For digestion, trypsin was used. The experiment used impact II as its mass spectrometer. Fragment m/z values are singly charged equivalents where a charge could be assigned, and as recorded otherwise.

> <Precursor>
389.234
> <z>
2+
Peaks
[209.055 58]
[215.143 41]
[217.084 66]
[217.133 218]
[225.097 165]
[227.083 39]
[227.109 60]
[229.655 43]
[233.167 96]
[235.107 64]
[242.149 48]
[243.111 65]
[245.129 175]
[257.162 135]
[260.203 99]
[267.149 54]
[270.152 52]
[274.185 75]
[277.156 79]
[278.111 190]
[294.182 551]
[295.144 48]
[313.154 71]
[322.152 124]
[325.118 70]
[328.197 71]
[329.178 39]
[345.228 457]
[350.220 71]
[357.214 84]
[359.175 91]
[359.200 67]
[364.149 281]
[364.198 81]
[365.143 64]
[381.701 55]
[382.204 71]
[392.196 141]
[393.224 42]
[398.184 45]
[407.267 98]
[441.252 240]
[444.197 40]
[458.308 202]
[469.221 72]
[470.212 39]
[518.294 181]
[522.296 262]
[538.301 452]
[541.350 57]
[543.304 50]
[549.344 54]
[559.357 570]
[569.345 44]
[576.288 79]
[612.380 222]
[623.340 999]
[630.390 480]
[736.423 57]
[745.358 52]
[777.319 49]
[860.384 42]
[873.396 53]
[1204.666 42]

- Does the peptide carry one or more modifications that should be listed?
  No modification to report.

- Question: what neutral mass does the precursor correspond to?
  The m/z less the proton mass (1.00728), all multiplied by 2, is 776.453 Da.

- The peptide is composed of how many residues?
  It contains 7 residues.

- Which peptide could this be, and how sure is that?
  FATIAVR [99%]

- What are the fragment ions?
  229.655 (y4++) | 257.162 (y2-NH3) | 274.185 (y2) | 328.197 (y3-NH3) | 345.228 (y3) | 357.214 (int ATIA) | 458.308 (y4) | 541.350 (y5-H2O) | 559.357 (y5) | 612.380 (y6-H2O) | 630.390 (y6)